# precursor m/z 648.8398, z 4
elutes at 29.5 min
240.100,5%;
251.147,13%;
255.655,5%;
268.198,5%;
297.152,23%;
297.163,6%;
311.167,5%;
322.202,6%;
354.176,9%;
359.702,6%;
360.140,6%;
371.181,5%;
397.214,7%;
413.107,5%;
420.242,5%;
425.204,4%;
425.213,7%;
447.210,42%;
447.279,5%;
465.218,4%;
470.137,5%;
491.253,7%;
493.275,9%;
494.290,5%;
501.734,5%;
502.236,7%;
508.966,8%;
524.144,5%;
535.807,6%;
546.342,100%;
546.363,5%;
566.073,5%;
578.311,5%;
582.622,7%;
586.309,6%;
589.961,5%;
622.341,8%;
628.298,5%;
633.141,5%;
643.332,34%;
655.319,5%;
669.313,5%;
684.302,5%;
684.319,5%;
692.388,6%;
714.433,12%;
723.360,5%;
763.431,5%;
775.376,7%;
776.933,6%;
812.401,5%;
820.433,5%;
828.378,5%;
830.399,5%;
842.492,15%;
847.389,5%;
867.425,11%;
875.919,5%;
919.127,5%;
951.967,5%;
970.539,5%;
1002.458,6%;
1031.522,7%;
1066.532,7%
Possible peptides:
- HLPVVPAQQPVAPQQPMMPVPGHH | probable
Modified residues: none; Precursor error: +1.8 ppm; Intensity explained: 51%; Backbone bonds with an ion: 10 of 23; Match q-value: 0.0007; Protein: Amelogenin, X isoform (Amelx, P63277)
Fragment ions:
240.100,5% (unknown);
251.147,13% (b2);
255.655,5% (unknown);
268.198,5% (unknown);
297.152,23% (unknown);
297.163,6% (unknown);
311.167,5% (unknown);
322.202,6% (b6^2);
354.176,9% (int. QQP);
359.702,6% (unknown);
360.140,6% (int. PMM);
371.181,5% (unknown);
397.214,7% (unknown);
413.107,5% (unknown);
420.242,5% (unknown);
425.204,4% (unknown);
425.213,7% (int. PAQQ);
447.210,42% (y4);
447.279,5% (b4);
465.218,4% (unknown);
470.137,5% (unknown);
491.253,7% (unknown);
493.275,9% (int. PVAPQ);
494.290,5% (unknown);
501.734,5% (y9^2);
502.236,7% (unknown);
508.966,8% (unknown);
524.144,5% (unknown);
535.807,6% (unknown);
546.342,100% (b5);
546.363,5% (unknown);
566.073,5% (unknown);
578.311,5% (unknown);
582.622,7% (unknown);
586.309,6% (unknown);
589.961,5% (unknown);
622.341,8% (unknown);
628.298,5% (unknown);
633.141,5% (unknown);
643.332,34% (y6);
655.319,5% (unknown);
669.313,5% (unknown);
684.302,5% (unknown);
684.319,5% (unknown);
692.388,6% (unknown);
714.433,12% (b7);
723.360,5% (unknown);
763.431,5% (unknown);
775.376,7% (unknown);
776.933,6% (unknown);
812.401,5% (unknown);
820.433,5% (unknown);
828.378,5% (unknown);
830.399,5% (unknown);
842.492,15% (b8);
847.389,5% (unknown);
867.425,11% (y16-NH3^2);
875.919,5% (y16^2);
919.127,5% (unknown);
951.967,5% (unknown);
970.539,5% (b9);
1002.458,6% (y9);
1031.522,7% (unknown);
1066.532,7% (unknown)

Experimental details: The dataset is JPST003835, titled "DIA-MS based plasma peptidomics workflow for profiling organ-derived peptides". Derived from Mus musculus. Recorded for this sample: material: plasma; extract: endogenous peptide extract. No protease was added before measurement. Acquisition was done on timsTOF HT.